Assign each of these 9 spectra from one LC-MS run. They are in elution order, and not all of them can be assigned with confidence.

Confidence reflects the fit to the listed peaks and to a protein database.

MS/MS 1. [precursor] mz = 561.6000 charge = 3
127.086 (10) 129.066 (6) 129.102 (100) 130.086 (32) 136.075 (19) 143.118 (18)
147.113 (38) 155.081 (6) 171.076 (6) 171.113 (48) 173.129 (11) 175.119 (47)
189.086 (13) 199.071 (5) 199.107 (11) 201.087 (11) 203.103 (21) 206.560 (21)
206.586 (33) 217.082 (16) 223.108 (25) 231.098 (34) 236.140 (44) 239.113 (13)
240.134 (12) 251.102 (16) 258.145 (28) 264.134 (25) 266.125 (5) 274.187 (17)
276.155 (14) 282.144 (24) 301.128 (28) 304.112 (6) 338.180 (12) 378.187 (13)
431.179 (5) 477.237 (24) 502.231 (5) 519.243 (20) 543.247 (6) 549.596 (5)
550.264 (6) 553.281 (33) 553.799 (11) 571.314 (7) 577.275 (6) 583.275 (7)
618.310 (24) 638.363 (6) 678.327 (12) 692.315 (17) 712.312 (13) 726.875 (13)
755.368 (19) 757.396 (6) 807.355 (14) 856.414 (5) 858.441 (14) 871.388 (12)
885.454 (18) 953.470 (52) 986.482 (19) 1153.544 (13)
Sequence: (ac)-EKTEAEPTHVNEEK
Probability: 99%
Fragment assignments: 129.102 y1-H2O | 130.086 y1-NH3 | 147.113 y1 | 203.103 y3²⁺ | 258.145 y2-H2O | 276.155 y2 | 282.144 b2-H2O | 338.180 internal THV | 378.187 y6²⁺ | 431.179 internal TEAE | 477.237 y8²⁺ | 519.243 y4 | 577.275 y10²⁺ | 583.275 b5-H2O | 618.310 y5 | 692.315 y12²⁺ | 712.312 b6-H2O | 755.368 y6 | 856.414 y7 | 953.470 y8 | 1153.544 y10

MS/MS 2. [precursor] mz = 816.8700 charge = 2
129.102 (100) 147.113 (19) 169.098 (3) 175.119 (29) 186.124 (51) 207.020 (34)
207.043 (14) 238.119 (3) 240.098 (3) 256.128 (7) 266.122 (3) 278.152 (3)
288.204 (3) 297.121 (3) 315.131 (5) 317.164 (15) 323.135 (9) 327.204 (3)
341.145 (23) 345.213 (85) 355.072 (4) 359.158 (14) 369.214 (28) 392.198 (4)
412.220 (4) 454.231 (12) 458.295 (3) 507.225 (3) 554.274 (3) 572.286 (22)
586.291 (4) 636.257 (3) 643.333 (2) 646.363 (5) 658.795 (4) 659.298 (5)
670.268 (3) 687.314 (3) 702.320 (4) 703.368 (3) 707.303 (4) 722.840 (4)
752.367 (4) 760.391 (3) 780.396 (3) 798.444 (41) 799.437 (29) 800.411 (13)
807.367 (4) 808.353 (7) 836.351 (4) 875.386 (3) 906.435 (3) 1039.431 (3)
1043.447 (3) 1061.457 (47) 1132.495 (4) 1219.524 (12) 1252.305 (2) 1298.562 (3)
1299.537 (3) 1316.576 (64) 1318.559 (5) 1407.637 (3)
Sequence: MGKPSAPQEAEDNMK
Probability: 99%
Fragment assignments: 129.102 y1-H2O | 147.113 y1 | 238.119 internal PSA-H2O | 256.128 internal PSA | 278.152 y2 | 317.164 b3 | 392.198 y3 | 507.225 y4 | 554.274 b6-H2O | 572.286 b6 | 658.795 y12²⁺ | 659.298 y12²⁺ isotope | 670.268 internal PQEAED | 707.303 y6 | 722.840 y13²⁺ | 808.353 prec-NH3²⁺ | 836.351 y7 | 1043.447 y9-H2O | 1061.457 y9 | 1132.495 y10 | 1219.524 y11 | 1298.562 y12-H2O | 1316.576 y12

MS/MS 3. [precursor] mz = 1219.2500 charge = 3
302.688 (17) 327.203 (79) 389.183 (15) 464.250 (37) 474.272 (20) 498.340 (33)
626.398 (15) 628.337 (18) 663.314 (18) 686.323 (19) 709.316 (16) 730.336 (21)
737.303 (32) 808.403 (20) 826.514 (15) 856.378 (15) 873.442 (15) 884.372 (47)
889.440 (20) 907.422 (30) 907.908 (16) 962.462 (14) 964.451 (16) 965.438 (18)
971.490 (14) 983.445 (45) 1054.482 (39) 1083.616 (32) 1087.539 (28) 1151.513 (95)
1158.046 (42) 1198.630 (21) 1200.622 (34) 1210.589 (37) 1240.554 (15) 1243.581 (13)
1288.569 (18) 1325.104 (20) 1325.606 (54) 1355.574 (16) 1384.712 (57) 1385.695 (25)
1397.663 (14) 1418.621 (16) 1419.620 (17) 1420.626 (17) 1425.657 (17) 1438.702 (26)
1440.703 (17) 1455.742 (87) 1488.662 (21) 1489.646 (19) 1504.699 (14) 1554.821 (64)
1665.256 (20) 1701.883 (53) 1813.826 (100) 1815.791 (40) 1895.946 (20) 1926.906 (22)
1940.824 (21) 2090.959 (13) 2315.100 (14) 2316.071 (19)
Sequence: NLVFSSSATVYGN(deam)PQYLPLDEAHPTGGC(cam)TNPYGK
Probability: 70%
Alternatives: NLVFSSSATVYGNPQYLPLDEAHPTGGC(cam)TNPYGK as its M+1 isotope, probability 15%
Fragment assignments (best match): 327.203 b3 | 389.183 internal PQY | 464.250 y4 | 474.272 b4 | 663.314 internal PLDEAH | 889.440 b9-H2O | 907.422 y17²⁺ | 1054.482 y10 | 1151.513 y11 | 1158.046 y21²⁺ | 1288.569 y12 | 1325.606 y24²⁺ | 1425.657 y26²⁺ | 1438.702 b14 | 1488.662 y14 | 1504.699 y28²⁺ | 1665.256 y31²⁺ | 1813.826 y17 | 1926.906 y18 | 2315.100 y21

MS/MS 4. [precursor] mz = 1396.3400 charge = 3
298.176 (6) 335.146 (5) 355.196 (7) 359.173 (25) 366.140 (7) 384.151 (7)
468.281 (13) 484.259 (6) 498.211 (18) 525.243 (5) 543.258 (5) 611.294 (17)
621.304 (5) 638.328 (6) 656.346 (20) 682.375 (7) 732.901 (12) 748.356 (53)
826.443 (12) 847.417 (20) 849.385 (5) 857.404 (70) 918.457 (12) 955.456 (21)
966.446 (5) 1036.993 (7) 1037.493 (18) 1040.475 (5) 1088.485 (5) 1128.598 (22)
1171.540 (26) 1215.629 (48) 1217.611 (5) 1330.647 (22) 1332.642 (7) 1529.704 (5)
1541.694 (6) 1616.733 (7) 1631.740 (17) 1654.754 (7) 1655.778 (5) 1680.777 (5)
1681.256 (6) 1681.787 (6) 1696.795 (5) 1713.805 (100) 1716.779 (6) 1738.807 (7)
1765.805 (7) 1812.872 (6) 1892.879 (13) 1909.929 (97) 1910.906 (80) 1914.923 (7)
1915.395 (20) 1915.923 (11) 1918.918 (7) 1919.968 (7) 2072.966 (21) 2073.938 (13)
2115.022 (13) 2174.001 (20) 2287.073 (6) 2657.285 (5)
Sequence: MNIPTVGIVDTNC(cam)NPC(cam)LITYPVPGNDDSPLAVHLYC(cam)R as its M+1 isotope
Probability: 80%
Alternatives: none of these, probability 20%
Fragment assignments: 298.176 internal PTV | 335.146 y2 | 355.196 internal PTVG | 359.173 b3 | 384.151 internal PGND | 468.281 internal PTVGI | 484.259 internal PC(cam)LI | 498.211 y3 | 611.294 y4 | 638.328 b6-H2O | 656.346 b6 | 748.356 y5 | 826.443 b8 | 847.417 y6 | 857.404 y15²⁺ | 918.457 y7 | 955.456 y17²⁺ | 1036.993 y18²⁺ | 1037.493 y18²⁺ isotope | 1128.598 y9 | 1215.629 y10 | 1330.647 y11 | 1529.704 b14 | 1541.694 y13-H2O | 1616.733 y14 | 1680.777 y29²⁺ | 1696.795 y15-NH3 | 1713.805 y15 | 1765.805 y31²⁺ | 1812.872 y16 | 1892.879 y17-NH3 | 1909.929 y17 | 2072.966 y18 | 2174.001 y19 | 2287.073 y20 | 2657.285 y23

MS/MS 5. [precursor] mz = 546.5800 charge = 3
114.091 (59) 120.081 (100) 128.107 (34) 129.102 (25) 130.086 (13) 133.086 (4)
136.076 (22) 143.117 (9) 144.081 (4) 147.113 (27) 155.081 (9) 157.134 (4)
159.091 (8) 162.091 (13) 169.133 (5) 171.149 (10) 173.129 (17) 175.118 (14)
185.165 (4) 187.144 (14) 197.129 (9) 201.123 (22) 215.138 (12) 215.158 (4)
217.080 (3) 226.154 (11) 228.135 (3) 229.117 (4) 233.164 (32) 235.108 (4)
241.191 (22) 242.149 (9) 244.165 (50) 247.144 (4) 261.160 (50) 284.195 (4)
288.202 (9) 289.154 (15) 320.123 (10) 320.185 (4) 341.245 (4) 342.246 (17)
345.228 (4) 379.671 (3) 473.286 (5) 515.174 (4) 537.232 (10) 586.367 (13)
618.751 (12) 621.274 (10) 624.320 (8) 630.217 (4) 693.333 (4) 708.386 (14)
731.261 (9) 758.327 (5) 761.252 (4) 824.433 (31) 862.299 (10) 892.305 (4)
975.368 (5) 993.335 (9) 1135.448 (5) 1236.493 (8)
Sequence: (ac)-VFITDDFHDMMPK
Probability: 99%
Fragment assignments: 114.091 a1 | 120.081 F immonium | 129.102 y1-H2O | 130.086 y1-NH3 | 147.113 y1 | 187.144 internal IT-CO | 197.129 internal IT-H2O | 215.138 internal IT | 217.080 internal TD | 226.154 y2-H2O | 244.165 y2 | 261.160 a2 | 289.154 b2 | 379.671 y6²⁺ | 515.174 internal HDMM | 618.751 y10²⁺ | 621.274 y5 | 758.327 y6 | 1135.448 y9 | 1236.493 y10

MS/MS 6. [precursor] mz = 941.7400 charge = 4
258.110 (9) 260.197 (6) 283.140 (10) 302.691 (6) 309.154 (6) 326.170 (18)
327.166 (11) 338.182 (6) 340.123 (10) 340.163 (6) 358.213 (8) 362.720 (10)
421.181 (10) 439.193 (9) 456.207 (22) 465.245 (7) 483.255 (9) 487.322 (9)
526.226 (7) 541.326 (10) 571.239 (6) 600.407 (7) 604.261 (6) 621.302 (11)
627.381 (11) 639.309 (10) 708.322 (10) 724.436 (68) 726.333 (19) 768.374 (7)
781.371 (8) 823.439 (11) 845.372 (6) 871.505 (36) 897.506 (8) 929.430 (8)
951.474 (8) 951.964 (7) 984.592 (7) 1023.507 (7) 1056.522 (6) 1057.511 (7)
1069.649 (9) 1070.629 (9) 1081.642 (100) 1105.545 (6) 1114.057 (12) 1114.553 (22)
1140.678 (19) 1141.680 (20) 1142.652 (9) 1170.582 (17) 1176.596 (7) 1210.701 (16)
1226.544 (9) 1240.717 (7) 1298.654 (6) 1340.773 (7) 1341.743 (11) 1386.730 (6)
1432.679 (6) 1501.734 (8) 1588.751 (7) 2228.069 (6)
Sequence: DHSVSLSPSLFKPEEFTPLDPTQEPIFPPELLR as its M+1 isotope
Probability: 90%
Fragment assignments: 258.110 internal QE | 309.154 internal PTQ-H2O | 326.170 internal PLD | 327.166 internal PTQ | 340.123 b3 | 358.213 internal PIF | 362.720 y6²⁺ | 421.181 b4-H2O | 439.193 b4 | 456.207 internal PTQE | 526.226 b5 | 541.326 y9²⁺ | 604.261 internal PEEFT | 621.302 b6-H2O | 627.381 y5 | 639.309 b6 | 708.322 b7-H2O | 724.436 y6 | 726.333 b7 | 871.505 y7 | 951.474 b17²⁺ | 984.592 y8 | 1023.507 b10 | 1056.522 b19²⁺ | 1081.642 y9 | 1105.545 b20-NH3²⁺ | 1114.057 b20²⁺ | 1114.553 b20²⁺ isotope | 1170.582 b11 | 1210.701 y10 | 1298.654 b12

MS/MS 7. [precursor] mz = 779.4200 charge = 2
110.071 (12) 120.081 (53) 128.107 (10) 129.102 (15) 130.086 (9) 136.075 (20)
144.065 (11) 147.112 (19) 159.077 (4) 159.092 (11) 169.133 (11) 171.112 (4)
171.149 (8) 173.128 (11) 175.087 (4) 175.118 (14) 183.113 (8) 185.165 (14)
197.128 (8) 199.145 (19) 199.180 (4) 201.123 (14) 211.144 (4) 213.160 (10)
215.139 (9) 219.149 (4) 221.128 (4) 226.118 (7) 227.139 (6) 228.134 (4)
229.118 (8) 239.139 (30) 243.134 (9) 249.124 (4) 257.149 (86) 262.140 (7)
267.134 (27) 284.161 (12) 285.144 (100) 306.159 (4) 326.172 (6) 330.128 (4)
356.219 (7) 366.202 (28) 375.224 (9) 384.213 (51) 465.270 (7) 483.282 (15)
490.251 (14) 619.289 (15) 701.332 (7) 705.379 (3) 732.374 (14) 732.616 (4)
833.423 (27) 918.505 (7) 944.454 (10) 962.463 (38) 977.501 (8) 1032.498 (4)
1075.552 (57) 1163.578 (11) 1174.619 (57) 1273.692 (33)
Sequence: (ac)-EIVVLETLEDIDK
Probability: 99%
Fragment assignments: 129.102 y1-H2O | 130.086 y1-NH3 | 144.065 a1 | 147.112 y1 | 171.149 internal VV-CO | 185.165 internal IV-CO | 197.128 internal TL-H2O | 199.145 internal VV | 201.123 internal DI-CO | 213.160 internal IV | 215.139 internal TL | 229.118 internal DI | 243.134 internal LE | 257.149 a2 | 262.140 y2 | 267.134 b2-H2O | 285.144 b2 | 356.219 a3 | 366.202 b3-H2O | 375.224 y3 | 384.213 b3 | 465.270 b4-H2O | 483.282 b4 | 490.251 y4 | 619.289 y5 | 732.374 y6 | 833.423 y7 | 944.454 y8-H2O | 962.463 y8 | 1075.552 y9 | 1174.619 y10 | 1273.692 y11

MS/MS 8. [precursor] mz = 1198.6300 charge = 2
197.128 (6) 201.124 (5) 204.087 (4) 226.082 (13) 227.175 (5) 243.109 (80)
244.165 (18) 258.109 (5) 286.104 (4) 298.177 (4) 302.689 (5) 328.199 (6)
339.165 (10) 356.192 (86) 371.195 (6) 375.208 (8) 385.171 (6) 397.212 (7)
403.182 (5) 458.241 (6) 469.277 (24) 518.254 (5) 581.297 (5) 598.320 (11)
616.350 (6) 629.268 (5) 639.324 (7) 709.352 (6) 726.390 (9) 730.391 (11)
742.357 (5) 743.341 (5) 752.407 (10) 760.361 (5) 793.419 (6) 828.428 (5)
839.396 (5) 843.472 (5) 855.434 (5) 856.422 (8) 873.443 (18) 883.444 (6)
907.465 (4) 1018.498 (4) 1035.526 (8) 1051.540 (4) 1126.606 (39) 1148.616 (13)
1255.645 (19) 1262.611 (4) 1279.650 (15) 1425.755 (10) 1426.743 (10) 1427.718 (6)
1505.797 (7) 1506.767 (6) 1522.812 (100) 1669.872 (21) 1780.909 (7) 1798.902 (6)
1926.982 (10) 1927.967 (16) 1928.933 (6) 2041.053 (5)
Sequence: NQLIEQFPGIEPWLNQIMPK as its M+1 isotope
Probability: 90%
Fragment assignments: 226.082 b2-NH3 | 227.175 internal LI | 243.109 b2 | 244.165 y2 | 258.109 internal EQ | 328.199 a3 | 339.165 b3-NH3 | 356.192 b3 | 371.195 internal IEQ | 375.208 y3 | 469.277 b4 | 581.297 b5-NH3 | 598.320 b5 | 616.350 y5 | 639.324 internal PWLNQ | 709.352 b6-NH3 | 730.391 y6 | 752.407 internal PWLNQI | 843.472 y7 | 855.434 b7-H2O | 856.422 b7-NH3 | 873.443 b7 | 1126.606 y9 | 1255.645 y10 | 1425.755 y12 | 1505.797 y13-NH3 | 1522.812 y13 | 1669.872 y14 | 1780.909 y15-NH3 | 1926.982 y16

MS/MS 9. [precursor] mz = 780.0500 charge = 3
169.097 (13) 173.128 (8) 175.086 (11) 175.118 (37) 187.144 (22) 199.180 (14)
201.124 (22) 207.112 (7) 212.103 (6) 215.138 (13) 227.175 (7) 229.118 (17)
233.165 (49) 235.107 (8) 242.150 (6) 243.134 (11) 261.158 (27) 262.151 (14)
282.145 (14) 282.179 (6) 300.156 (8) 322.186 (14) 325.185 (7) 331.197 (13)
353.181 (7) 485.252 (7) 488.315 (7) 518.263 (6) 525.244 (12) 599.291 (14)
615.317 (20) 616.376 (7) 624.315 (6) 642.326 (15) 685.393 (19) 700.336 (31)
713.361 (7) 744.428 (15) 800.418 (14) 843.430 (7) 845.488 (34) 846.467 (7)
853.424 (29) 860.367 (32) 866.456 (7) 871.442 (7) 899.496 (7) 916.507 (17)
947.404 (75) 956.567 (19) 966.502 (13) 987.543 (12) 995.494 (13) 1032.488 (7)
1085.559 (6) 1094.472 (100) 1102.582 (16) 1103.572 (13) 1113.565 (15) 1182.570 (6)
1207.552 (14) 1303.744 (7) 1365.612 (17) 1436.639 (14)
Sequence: IFPALC(cam)TVAGTIFSC(cam)TNYFR
Probability: 99%
Fragment assignments: 169.097 internal PA | 173.128 internal TV-CO | 175.118 y1 | 187.144 internal TI-CO | 201.124 internal TV | 207.112 internal FS-CO | 215.138 internal TI | 233.165 a2 | 235.107 internal FS | 243.134 y3²⁺ | 261.158 b2 | 282.179 internal PAL | 300.156 y4²⁺ | 322.186 y2 | 485.252 y3 | 599.291 y4 | 642.326 internal PALC(cam)TV | 700.336 y5 | 860.367 y6 | 947.404 y7 | 1094.472 y8 | 1113.565 b11-H2O | 1207.552 y9 | 1365.612 y11 | 1436.639 y12

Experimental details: Sample origin: Homo sapiens. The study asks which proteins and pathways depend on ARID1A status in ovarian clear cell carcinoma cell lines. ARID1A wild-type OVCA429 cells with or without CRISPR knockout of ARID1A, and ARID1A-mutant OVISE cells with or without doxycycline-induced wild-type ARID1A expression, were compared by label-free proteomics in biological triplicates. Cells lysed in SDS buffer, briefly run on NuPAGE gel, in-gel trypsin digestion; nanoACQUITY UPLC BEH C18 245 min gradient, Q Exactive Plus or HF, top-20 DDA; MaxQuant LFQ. Experimental condition: strain: OVISE; material: cultured cells; genotype: ARID1A mutant with tet-inducible wild-type ARID1A; treatment: vehicle (DMSO); time: 96 h; medium: RPMI 1640 with 10% fetal calf serum. The sample was digested using trypsin. MS/MS fragmentation: HCD.